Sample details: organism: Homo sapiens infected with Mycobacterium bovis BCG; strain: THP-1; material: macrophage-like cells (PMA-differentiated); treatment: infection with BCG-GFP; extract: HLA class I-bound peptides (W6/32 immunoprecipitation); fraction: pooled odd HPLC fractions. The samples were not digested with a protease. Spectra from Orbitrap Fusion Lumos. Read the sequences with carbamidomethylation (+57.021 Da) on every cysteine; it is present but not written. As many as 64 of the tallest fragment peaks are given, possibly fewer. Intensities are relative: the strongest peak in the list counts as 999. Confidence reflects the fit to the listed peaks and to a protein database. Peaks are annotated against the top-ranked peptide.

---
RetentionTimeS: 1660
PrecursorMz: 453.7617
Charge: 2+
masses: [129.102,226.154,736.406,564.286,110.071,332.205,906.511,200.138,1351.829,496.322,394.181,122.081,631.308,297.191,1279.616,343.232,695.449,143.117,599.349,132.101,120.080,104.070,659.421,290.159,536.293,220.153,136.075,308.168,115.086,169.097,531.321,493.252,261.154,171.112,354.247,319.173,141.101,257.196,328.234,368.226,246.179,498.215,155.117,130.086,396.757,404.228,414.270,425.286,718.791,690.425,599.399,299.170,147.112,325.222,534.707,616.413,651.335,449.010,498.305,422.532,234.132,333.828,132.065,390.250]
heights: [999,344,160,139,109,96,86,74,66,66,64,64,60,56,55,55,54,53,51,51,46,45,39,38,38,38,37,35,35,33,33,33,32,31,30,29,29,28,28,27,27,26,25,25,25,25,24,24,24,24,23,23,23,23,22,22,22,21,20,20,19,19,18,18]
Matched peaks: y2 +KV 246.179, y3 +P 343.232, y4 +A 414.270, y6 +GQ 599.349, y7 +H 736.406, b2 +GL 171.112, b3 +H 308.168, b5 +GQ 493.252, b6 +A 564.286, y3-H2O 325.222, b3-H2O 290.159, a2 143.117, a6 536.293, prec 906.511, immonium H 110.071
Shortlist:
1. GLHGQAPKV (confidence 99%)
PTMs: none | Precursor mass error: +0.6 ppm | Neutral mass: 905.509 Da | Order not shown by the fragments: G1-L2, G4-Q5, K8-V9